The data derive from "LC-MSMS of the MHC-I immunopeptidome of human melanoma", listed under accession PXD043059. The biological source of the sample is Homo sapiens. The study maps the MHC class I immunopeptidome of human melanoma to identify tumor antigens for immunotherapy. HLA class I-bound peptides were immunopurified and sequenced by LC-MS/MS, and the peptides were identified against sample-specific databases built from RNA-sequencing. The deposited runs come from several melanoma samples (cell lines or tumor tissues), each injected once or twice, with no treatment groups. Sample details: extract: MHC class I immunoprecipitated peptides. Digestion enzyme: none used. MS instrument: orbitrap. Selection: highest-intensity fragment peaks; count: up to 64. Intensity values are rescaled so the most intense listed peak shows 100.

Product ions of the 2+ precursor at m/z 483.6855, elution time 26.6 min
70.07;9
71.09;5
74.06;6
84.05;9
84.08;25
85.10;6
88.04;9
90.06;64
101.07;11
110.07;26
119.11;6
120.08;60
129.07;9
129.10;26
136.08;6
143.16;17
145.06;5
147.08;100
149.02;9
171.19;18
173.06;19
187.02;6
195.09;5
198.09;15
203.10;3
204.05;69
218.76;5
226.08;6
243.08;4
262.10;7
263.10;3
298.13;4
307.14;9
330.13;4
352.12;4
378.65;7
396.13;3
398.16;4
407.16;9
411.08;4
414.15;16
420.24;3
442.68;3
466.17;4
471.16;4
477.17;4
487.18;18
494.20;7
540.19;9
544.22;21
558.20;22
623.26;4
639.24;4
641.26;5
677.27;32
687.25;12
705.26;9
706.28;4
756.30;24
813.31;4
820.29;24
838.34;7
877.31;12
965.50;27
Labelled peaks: y2 = 147.08, y1 = 90.06, immonium F = 120.08, a6 = 677.27, immonium H = 110.07, b7-CH4SO = 756.30, b7 = 820.29, b5 = 558.20, int. DG = 173.06, b3 = 414.15, b8 = 877.31, b6-H2O = 687.25, immonium D = 88.04, b6 = 705.26, b5-H2O = 540.19, b4-CH4SO = 407.16, y2-H2O = 129.07, immonium E-H2O = 84.05, b5-CH4SO = 494.20, y3 = 262.10, int. GS = 145.06, int. HG = 195.09, b6-CH4SO = 641.26, b4 = 471.16, b8-CH4SO = 813.31, b3-H2O = 396.13, int. FD = 263.10
Suggested sequence: M[Oxidation]EHGSFDGA (confidence 99%)
Modifications: oxidation on M1 | Chemical formula: C39H55N11O16S | Error: +1.6 ppm | Cleavages seen: 6 of 8 | Protein: Glycogenin-2 (GYG2, O15488) | Protein positions: 187-195 | Organism: Homo sapiens | Precursor neutral mass: 965.356 Da